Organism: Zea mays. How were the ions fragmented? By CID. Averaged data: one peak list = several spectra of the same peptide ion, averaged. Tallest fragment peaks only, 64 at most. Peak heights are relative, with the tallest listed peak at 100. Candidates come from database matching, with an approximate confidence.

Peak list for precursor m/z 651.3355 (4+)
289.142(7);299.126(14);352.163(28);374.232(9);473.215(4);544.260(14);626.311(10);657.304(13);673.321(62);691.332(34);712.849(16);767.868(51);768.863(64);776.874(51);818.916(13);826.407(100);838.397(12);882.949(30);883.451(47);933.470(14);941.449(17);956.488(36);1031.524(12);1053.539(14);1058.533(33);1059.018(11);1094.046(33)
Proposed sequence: SQTVAGFFLVQYAHLWQDHLNK 99%
Calculated monoisotopic mass: 2601.3128 Da
Bond coverage: 11 of 21
Stretches of unproven order: S1-V4, Y12-H14, L15-Q17, D18-H19, L20-K22
Assigned peaks:
289.142(7) <a3>;299.126(14) <b3-H2O>;352.163(28) <int(GFF)>;374.232(9) <y3>;473.215(4) <?>;544.260(14) <b6>;626.311(10) <y5>;657.304(13) <?>;673.321(62) <b7-H2O>;691.332(34) <b7>;712.849(16) <y11²⁺>;767.868(51) <y12-H2O²⁺>;768.863(64) <?>;776.874(51) <y12²⁺>;818.916(13) <?>;826.407(100) <y13²⁺>;838.397(12) <b8>;882.949(30) <y14²⁺>;883.451(47) <y14²⁺ iso1>;933.470(14) <b9-H2O>;941.449(17) <?>;956.488(36) <y15²⁺>;1031.524(12) <?>;1053.539(14) <y8>;1058.533(33) <y17²⁺>;1059.018(11) <y17²⁺ iso1>;1094.046(33) <y18²⁺>